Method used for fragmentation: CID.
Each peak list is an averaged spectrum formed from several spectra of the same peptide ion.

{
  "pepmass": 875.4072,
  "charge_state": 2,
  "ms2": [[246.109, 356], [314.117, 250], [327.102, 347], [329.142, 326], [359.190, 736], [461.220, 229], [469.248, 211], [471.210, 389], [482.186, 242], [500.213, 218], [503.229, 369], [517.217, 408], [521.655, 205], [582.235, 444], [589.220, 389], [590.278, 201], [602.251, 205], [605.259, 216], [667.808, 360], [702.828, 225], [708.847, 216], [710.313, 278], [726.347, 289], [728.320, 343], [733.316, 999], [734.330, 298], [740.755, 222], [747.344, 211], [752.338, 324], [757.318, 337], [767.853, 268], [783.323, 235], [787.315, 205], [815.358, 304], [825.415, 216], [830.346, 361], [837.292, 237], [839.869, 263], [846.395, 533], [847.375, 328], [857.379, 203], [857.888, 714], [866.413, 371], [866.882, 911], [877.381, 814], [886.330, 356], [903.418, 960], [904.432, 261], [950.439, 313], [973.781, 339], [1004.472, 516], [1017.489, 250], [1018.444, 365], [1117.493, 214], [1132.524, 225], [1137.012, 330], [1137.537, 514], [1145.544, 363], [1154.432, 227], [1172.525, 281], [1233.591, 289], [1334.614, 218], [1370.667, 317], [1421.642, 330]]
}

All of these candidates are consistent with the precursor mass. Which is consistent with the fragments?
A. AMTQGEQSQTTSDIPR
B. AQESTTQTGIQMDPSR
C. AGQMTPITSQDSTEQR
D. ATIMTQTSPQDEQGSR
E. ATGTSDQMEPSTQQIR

B

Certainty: high, 99%
What each peak is: y6 = 733.316, y8 = 903.418, precursor-NH3++ = 866.882, y3 = 359.190, y7 = 846.395, y9 = 1004.472, b5 = 517.217, precursor-H2O++ = 866.413, b11 = 1145.544, b8-NH3 = 830.346, y12++ = 667.808, b7-H2O = 728.320, y13 = 1421.642, b8 = 847.375, b3 = 329.142, y6 isotope = 734.330, y11 = 1233.591, y15++ = 839.869, y8 isotope = 904.432, b10 = 1017.489, y13-NH3++ = 702.828, y10 = 1132.524, y12 = 1334.614, y5 = 605.259